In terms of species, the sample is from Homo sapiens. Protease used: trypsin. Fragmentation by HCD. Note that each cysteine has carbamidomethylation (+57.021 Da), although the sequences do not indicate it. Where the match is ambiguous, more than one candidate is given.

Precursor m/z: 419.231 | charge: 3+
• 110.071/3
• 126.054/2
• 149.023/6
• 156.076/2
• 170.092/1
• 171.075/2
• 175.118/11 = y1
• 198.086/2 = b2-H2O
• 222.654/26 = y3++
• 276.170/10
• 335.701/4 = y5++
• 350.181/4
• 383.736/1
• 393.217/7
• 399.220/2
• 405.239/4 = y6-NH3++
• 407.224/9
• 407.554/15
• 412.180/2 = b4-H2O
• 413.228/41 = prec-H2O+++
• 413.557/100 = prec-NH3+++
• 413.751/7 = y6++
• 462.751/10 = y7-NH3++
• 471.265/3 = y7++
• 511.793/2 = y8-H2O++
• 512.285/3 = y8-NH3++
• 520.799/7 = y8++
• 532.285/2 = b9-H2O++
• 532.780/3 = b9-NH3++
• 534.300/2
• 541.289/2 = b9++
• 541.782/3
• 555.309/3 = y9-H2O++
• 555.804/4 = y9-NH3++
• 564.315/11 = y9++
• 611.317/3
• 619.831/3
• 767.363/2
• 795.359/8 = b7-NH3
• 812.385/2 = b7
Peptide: QSVDRPELRR [99%]
PTMs: none | Calculated mass: 1254.6793 Da | Backbone bonds with an ion: 7 of 9 | Protein match: Protein TESPA1 (TESPA1, A2RU30) | Position in protein: 466-475 | Observed mass: 1254.671 Da